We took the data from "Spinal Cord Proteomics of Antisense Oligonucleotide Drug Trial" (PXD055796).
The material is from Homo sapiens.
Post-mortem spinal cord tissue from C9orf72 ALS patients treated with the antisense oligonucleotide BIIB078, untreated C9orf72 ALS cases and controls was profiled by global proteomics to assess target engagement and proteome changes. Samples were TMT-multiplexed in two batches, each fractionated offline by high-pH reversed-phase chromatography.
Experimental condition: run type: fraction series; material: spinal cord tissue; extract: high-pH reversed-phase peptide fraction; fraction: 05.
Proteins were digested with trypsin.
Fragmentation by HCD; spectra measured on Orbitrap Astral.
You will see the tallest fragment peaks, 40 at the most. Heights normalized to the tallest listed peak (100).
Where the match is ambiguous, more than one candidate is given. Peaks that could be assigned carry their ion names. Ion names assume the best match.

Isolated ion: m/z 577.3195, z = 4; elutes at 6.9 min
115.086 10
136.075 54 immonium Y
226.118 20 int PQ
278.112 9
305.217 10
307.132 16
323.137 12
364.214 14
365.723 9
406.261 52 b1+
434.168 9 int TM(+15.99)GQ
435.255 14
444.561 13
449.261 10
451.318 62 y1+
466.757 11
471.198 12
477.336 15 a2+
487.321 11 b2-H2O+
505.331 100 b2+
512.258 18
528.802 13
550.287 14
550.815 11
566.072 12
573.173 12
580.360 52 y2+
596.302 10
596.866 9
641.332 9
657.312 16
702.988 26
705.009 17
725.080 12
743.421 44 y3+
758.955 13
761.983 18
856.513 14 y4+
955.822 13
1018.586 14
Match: (+304.21)-TVPQSSLTM(+15.99)GQLYEK(+304.21) (90%)
Chemical formula: C89[13C]14H170N20[15N]4O32S; Calculated mass: 2305.2485 Da; Precursor mass error: +0.2 ppm; Matched intensity: 53%; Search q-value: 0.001; Source protein: Gamma-aminobutyric acid receptor-associated protein-like 2 (GABARAPL2, P60520); Location: 83-97; Organism: Homo sapiens